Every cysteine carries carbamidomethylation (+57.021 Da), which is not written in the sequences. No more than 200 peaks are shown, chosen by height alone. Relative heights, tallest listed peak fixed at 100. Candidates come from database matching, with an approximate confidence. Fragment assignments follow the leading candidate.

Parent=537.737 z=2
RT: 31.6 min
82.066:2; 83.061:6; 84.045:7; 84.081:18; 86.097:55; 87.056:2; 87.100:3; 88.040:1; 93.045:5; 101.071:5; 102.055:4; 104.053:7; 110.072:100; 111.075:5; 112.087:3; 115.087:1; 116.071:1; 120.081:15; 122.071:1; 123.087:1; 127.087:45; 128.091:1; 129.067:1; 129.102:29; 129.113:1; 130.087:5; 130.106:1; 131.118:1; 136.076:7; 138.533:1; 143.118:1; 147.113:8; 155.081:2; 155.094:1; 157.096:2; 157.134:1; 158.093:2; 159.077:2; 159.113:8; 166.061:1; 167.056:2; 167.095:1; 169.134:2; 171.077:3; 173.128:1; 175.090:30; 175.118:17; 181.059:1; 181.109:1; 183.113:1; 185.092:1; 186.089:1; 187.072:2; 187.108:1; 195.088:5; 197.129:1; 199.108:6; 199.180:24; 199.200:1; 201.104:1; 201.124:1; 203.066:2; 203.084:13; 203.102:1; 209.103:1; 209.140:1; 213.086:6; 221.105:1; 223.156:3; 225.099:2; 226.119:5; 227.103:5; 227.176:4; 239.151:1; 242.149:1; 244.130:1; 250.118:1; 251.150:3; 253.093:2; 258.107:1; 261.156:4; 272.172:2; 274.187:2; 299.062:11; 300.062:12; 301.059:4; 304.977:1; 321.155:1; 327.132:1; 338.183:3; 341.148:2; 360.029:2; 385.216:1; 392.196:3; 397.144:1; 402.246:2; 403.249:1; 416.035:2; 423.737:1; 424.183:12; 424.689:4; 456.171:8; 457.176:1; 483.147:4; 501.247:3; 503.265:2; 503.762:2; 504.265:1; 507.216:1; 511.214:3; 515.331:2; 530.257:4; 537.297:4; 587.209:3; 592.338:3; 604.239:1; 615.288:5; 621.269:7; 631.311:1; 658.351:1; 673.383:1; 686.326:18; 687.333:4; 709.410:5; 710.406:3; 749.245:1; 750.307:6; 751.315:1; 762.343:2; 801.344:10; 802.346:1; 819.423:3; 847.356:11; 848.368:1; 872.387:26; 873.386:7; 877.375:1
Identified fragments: 175.118 [y1 +R], 338.183 [y2 +Y], 501.247 [y3 +Y], 615.288 [y4 +N], 686.326 [y5 +A], 801.344 [y6 +D], 872.387 [y7 +A], 203.084 [b2 +AM], 158.093 [y1-NH3], 321.155 [y2-NH3], 175.090 [a2], 258.107 [internal ADA], 87.056 [immonium N], 88.040 [immonium D], 104.053 [immonium M], 112.087 [immonium R-NH3], 129.113 [immonium R], 136.076 [immonium Y], 687.333 [y5 M+1], 802.346 [y6 M+1], 873.386 [y7 M+1]
Matches:
#1 AMADANYYR (prob. 99%)
Formula: C46H67N13O15S; Calculated monoisotopic mass: 1073.4600 Da; Explained intensity: 22%; Bond coverage: 7 of 8; Taxon: Dreissena polymorpha; Measured neutral mass: 1073.459 Da; Stretches of unproven order: A1-M2
Likely also present: LIPENDMNK [z=2] - 147.113 [y1], 227.176 [b2], 261.156 [y2], 392.196 [y3], 621.269 [y5], 750.307 [y6], 847.356 [y7]

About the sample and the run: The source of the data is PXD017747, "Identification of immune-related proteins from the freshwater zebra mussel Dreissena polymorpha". Organism of origin: Dreissena polymorpha. Digestion: trypsin. Instrument = Q Exactive HF.